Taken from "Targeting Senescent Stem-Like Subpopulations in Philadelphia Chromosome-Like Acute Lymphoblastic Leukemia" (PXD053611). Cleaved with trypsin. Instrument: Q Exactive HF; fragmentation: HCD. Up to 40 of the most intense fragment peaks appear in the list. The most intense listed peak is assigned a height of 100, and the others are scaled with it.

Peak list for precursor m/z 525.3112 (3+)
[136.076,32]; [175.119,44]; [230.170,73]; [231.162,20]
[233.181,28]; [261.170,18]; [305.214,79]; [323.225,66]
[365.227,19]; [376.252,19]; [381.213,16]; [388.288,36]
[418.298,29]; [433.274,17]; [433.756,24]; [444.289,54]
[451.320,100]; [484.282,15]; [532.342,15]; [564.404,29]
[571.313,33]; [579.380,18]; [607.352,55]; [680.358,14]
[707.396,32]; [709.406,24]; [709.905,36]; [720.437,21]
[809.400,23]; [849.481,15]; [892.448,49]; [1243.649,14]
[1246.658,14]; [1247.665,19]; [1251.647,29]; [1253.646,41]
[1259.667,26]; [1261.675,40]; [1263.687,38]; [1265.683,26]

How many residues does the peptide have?
7 residues in total.

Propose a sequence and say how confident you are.
(tmtpro)-RYLEEQK(tmtpro)
Estimated confidence: almost certain, 98%

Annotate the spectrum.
{"136.076": "Imm-Y", "231.162": "b_1^2+", "305.214": "intact tag", "433.756": "b_4^2+", "451.320": "y_1", "579.380": "y_2", "607.352": "b_2-NH3", "720.437": "b_3-NH3", "849.481": "b_4-NH3"}